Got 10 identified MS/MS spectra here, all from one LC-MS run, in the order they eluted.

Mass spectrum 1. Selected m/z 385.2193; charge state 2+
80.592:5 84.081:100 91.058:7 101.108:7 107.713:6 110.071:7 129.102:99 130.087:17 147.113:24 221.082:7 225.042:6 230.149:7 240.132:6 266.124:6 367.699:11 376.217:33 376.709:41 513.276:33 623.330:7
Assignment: KQHGATK
Conf.: 98%
Precursor error: -0.2 ppm
Protein: Citrate synthase (A0A7M7QBU2)
Neutral mass: 768.424 Da
Annotated peaks:
ion	m/z
Imm-K-NH3	84.081
y1-H2O	129.102
precursor-NH3^2+	376.709
y4	376.217
y5	513.276
y1	147.113
y1-NH3	130.087
b6	623.330
Imm-H	110.071
a1	101.108
y2-H2O	230.149
internal-QH	266.124
b2-NH3	240.132

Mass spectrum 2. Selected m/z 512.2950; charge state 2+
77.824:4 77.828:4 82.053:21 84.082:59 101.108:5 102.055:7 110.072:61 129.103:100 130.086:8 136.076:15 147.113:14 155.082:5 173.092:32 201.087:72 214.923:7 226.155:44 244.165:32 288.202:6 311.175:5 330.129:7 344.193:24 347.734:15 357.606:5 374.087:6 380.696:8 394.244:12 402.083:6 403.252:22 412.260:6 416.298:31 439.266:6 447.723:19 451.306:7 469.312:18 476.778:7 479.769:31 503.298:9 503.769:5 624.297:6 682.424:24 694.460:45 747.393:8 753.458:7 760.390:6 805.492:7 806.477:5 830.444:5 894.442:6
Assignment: AEEPKPKPK
Conf.: 99%
Precursor error: -0.6 ppm
Protein: Stress-induced-phosphoprotein 1 (100119701, A0A7M7G5E0)
Neutral mass: 1022.575 Da
Annotated peaks:
ion	m/z
y1-H2O	129.103
b2	201.087
Imm-K-NH3	84.082
y6	694.460
y2-H2O	226.155
y2	244.165
a2	173.092
y7-H2O^2+	403.252
y4	469.312
y6^2+	347.734
y1	147.113
y1-NH3	130.086
y7-H2O	805.492
y8^2+	476.778
Imm-E	102.055
b3	330.129
Imm-K	101.108
y7-NH3	806.477

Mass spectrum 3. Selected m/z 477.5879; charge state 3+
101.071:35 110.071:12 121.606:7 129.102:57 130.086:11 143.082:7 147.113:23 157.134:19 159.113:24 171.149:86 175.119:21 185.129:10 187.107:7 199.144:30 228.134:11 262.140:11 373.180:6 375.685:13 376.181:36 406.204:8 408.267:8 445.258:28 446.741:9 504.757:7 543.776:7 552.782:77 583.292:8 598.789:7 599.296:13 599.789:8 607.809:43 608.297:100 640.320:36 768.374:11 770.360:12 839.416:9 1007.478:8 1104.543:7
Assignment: VVQPDGSTKKEDK
Conf.: 90%
Precursor error: +0.4 ppm
Protein: J domain-containing protein (A0A7M7IRE2)
Neutral mass: 1429.742 Da
Annotated peaks:
ion	m/z
y11-NH3^2+	608.297
a2	171.149
y10^2+	552.782
y1-H2O	129.102
y11-H2O^2+	607.809
Imm-Q	101.071
b2	199.144
y1	147.113
y1-NH3	130.086
internal-VQ	228.134
y2	262.140
y8^2+	446.741
y10-H2O^2+	543.776
Further peaks fit a co-eluting peptide: LAQGSSPHR, charge 2, m/z 476.75; its peaks: y1 175.119, b2 185.129, y5 583.292, y6 640.320, y7 768.374, y8 839.416

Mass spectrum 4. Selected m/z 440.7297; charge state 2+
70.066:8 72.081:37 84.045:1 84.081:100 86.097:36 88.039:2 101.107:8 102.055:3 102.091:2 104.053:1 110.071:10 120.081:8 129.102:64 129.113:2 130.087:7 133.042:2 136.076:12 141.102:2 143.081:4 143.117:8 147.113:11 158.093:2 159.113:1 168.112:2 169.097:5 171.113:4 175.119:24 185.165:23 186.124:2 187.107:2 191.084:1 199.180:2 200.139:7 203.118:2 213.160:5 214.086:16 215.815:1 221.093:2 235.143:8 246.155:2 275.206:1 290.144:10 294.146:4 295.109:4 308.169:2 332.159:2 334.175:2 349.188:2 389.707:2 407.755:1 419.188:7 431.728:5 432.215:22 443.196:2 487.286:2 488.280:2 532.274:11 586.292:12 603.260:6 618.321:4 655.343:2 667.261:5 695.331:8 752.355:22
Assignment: KGYLEDR
Conf.: 99%
Precursor error: -0.2 ppm
Neutral mass: 879.445 Da
Annotated peaks:
ion	m/z
Imm-K-NH3	84.081
Imm-L/I	86.097
y1	175.119
precursor-NH3^2+	432.215
y6	752.355
Imm-Y	136.076
y4	532.274
y2	290.144
y5	695.331
a1	101.107
y3	419.188
b2-NH3	169.097
precursor-H2O^2+	431.728
Imm-E	102.055
Imm-R	129.113
Imm-D	88.039
y1-NH3	158.093
b3-NH3	332.159
internal-GYL	334.175
b2-H2O	168.112
b2	186.124
b3	349.188
Imm-E-H2O	84.045

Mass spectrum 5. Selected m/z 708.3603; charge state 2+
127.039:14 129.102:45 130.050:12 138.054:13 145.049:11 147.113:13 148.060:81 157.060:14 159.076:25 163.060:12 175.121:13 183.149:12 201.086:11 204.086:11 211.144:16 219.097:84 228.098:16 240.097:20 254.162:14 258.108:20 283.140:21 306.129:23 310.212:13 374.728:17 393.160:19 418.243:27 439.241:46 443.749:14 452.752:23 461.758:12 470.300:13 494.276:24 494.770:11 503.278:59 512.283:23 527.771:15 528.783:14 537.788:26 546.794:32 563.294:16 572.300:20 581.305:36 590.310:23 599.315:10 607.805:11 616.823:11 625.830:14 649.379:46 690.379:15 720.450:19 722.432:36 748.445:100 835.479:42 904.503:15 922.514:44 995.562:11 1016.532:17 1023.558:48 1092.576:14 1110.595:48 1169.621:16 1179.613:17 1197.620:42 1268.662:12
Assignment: RPGQPIVSSTSSAE
Conf.: 99%
Precursor error: +0.6 ppm
Neutral mass: 1414.706 Da
Annotated peaks:
ion	m/z
b7	748.445
y2	219.097
y1	148.060
b10-H2O^2+	503.278
b10	1023.558
b11	1110.595
b6	649.379
b4	439.241
b9	922.514
b8	835.479
b12	1197.620
b11-H2O^2+	546.794
b8^2+	418.243
internal-SA	159.076
b10^2+	512.283
b12-H2O^2+	590.310
b9-H2O^2+	452.752
y3	306.129
internal-PGQ	283.140
a7	720.450
y4	393.160
b12-H2O	1179.613
b7^2+	374.728
internal-PI	211.144
a12	1169.621
b9-H2O	904.503
b2	254.162
b11-H2O	1092.576
b13-H2O^2+	625.830
internal-PIV	310.212
internal-PI-CO	183.149
b13	1268.662
y1-H2O	130.050
b9^2+	461.758
a10	995.562
y2-H2O	201.086
b12^2+	599.315

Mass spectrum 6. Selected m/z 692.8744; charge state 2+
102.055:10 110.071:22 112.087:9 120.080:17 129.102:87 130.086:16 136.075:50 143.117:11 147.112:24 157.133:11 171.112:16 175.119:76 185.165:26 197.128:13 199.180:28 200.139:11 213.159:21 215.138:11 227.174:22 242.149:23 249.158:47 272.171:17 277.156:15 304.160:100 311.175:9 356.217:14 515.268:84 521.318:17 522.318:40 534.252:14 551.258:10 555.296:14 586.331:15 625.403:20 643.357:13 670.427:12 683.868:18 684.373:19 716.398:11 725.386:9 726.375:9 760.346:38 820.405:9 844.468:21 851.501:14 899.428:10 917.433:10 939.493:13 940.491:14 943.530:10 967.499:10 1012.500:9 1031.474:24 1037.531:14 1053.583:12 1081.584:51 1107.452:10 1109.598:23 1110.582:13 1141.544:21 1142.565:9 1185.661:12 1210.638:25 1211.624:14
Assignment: ILELRPETEER
Conf.: 99%
Precursor error: -1.1 ppm
Neutral mass: 1383.734 Da
Annotated peaks:
ion	m/z
y2	304.160
y8^2+	515.268
y1	175.119
b9	1081.584
y6	760.346
a2	199.180
b10	1210.638
b2	227.174
y9-NH3	1141.544
b5	625.403
precursor-H2O^2+ isotope	684.373
precursor-H2O^2+	683.868
y4	534.252
b7	851.501
b3	356.217
y7-NH3	899.428
Imm-E	102.055
y8-NH3	1012.500
Imm-R-NH3	112.087

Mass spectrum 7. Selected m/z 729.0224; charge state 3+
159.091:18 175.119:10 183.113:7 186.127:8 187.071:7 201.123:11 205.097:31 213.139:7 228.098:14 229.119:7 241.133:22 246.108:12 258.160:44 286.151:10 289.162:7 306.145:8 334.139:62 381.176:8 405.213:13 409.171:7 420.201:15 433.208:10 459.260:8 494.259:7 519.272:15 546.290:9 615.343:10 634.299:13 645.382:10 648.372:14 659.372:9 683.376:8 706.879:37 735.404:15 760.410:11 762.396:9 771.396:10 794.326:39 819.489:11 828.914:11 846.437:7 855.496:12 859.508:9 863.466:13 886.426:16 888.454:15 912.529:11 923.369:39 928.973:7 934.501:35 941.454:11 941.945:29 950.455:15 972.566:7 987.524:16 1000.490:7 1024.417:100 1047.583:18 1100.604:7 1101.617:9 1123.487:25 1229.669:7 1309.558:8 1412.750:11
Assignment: WVQDDEPSGAIVQDNRLDK
Conf.: 90%
Precursor error: +0.3 ppm
Protein: Ubiquitin carboxyl-terminal hydrolase (100113979, A0A7M7GH14)
Neutral mass: 2184.045 Da
Annotated peaks:
ion	m/z
a2	258.160
y13^2+	706.879
y17-NH3^2+	941.945
Imm-W	159.091
y16^2+	886.426
y8	987.524
y7	888.454
y17^2+	950.455
y15^2+	828.914
y13	1412.750
y17-H2O^2+	941.454
y14^2+	771.396
b2	286.151
y14-H2O^2+	762.396
y9	1100.604
y8^2+	494.259
Further peaks fit a co-eluting peptide: FGEVTEC[Carbamidomethyl]DVMNR, charge 2, m/z 728.81; its peaks: y1 175.119, b2 205.097, y2 289.162, b3 334.139, y3 420.201, b4 433.208, y4 519.272, y5 634.299, y6 794.326, y7 923.369, y8 1024.417, y9 1123.487, y11 1309.558

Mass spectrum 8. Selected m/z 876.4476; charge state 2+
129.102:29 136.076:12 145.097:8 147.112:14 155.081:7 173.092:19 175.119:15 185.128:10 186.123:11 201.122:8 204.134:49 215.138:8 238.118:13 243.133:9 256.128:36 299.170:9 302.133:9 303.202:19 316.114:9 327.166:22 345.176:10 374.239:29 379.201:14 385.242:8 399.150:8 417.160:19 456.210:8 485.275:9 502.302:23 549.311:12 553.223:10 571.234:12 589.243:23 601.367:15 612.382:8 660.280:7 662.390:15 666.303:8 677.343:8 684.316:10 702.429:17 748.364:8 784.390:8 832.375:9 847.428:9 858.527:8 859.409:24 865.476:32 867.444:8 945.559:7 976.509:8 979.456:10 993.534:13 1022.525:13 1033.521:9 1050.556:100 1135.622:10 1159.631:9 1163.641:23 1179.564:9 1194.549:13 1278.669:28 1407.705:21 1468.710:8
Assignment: ATTAEDIGQYTVQAVGK
Conf.: 99%
Precursor error: +3.9 ppm
Neutral mass: 1750.881 Da
Annotated peaks:
ion	m/z
y10	1050.556
y2	204.134
b3-H2O	256.128
y8	865.476
y1-H2O	129.102
y4	374.239
y12	1278.669
y11	1163.641
y5	502.302
b6	589.243
b4-H2O	327.166
y13	1407.705
y3	303.202
internal-TAED	417.160
b2	173.092
y6	601.367
y1	147.112
y9	993.534
Imm-Y	136.076
b6-H2O	571.234
y2-H2O	186.123
b7-H2O	684.316
b4	345.176
y5-NH3	485.275
internal-AED	316.114
internal-TAE	302.133
y10-NH3	1033.521
internal-IGQ	299.170
y9-NH3	976.509
a2	145.097
precursor-H2O^2+	867.444
internal-TV	201.122
b5-H2O	456.210
b2-H2O	155.081

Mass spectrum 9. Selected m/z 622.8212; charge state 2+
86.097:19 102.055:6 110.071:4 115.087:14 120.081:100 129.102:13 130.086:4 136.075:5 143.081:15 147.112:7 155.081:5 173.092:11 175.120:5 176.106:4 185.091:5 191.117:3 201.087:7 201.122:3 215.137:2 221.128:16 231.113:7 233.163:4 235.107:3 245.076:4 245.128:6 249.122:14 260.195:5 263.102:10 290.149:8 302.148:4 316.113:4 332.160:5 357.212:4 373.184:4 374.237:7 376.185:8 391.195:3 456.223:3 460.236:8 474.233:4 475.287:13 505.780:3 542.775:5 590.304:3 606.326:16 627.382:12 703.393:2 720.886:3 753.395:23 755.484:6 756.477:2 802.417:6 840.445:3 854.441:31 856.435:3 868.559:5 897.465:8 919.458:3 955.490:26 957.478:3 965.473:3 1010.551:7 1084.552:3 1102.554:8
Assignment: AAFTTFMTNLK
Conf.: 99%
Precursor error: +0.6 ppm
Protein: GH18 domain-containing protein (100117036, A0A7M7G3R0)
Neutral mass: 1243.628 Da
Annotated peaks:
ion	m/z
Imm-F	120.081
y7	854.441
y8	955.490
y6	753.395
Imm-L/I	86.097
y5	606.326
internal-FT-CO	221.128
b2	143.081
a2	115.087
internal-FT	249.122
y1-H2O	129.102
y4	475.287
b3	290.149
y9	1102.554
y1	147.112
y3	374.237
internal-FT-H2O	231.113
y2	260.195
y9-H2O^2+	542.775
y3-NH3	357.212
b5-H2O	474.233
b4-H2O	373.184
y1-NH3	130.086
b4	391.195
y9-H2O	1084.552
Further peaks fit a co-eluting peptide: AEDEDEAVLGHLMNVAR, charge 3, m/z 623.63; its peaks: y1 175.120, b2 201.087, b3 316.113, y5 590.304, y6 703.393, y7 840.445, y8 897.465, y9 1010.551

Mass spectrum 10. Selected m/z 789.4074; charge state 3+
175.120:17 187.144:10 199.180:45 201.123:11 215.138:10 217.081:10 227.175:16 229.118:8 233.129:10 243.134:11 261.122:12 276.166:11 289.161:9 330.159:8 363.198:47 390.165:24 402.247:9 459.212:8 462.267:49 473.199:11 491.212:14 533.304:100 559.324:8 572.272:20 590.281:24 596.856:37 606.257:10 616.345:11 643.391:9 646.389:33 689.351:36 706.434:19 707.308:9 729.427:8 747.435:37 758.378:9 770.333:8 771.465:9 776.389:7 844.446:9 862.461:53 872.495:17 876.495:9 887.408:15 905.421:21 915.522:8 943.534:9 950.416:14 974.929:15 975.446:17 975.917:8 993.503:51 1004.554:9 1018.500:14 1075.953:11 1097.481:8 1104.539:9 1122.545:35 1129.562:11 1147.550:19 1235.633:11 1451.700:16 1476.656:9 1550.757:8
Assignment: LIPYETVVSELEMDTIAVSTR
Conf.: 99%
Precursor error: -3.5 ppm
Protein: Presequence protease, mitochondrial (100120144, A0A7M7G4T9)
Neutral mass: 2365.200 Da
Annotated peaks:
ion	m/z
y5	533.304
y8	862.461
y9	993.503
y4	462.267
y3	363.198
a2	199.180
y7	747.435
internal-PYETVV	689.351
y10	1122.545
y6	646.389
internal-PYE	390.165
internal-PYETV	590.281
y1	175.120
y13	1451.700
b2	227.175
internal-PYET	491.212
internal-PY	261.122
y11	1235.633
internal-EL	243.134
y2	276.166
internal-TV	201.123
internal-TI-CO	187.144
internal-SE	217.081
internal-TI	215.138
internal-PY-CO	233.129
y8-H2O	844.446
y10-H2O	1104.539
y7-H2O	729.427
y14	1550.757
b8	915.522
internal-SELE	459.212

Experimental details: Material from Nasonia vitripennis was analysed. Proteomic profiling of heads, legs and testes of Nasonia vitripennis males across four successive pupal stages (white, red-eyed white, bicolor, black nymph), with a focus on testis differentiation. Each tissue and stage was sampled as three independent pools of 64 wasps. The protease here was trypsin. Analysis was carried out on Q Exactive HF.